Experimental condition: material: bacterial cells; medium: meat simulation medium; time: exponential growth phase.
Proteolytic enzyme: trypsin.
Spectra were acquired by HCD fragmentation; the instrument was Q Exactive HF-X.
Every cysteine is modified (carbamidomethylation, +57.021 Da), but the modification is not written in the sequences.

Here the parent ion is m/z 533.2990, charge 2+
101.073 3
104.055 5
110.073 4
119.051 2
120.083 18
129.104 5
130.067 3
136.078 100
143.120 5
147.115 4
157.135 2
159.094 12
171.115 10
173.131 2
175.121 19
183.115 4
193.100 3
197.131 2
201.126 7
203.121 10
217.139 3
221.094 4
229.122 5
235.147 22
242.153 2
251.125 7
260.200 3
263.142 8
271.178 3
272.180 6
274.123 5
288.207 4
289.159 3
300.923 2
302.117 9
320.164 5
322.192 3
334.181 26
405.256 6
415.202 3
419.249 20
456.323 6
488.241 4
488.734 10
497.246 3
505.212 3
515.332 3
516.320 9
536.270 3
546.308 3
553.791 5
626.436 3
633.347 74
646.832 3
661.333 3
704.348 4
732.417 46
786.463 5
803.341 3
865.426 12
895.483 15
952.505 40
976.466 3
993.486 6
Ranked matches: {"LGYVVDMIR": 0.99}
PTMs: none; Formula: C48H80N12O13S; Precursor mass error: +13.7 ppm; Share of listed intensity explained: 64%; Protein: Lipoprotein signal peptidase (lspA, A0AAW9K3W7); Location: 108-116; Precursor neutral mass: 1064.583 Da; Order taken from the database: V5-D6
Explained peaks:
175.12	y1
288.21	y2
419.25	y3
633.35	y5
732.42	y6
895.48	y7
952.51	y8
171.12	b2
334.18	b3
271.18	y2-NH3
143.12	a2
193.10	internal GY-CO
221.09	internal GY
235.15	internal YV-CO
263.14	internal YV
320.16	internal GYV
104.06	imm M
136.08	imm Y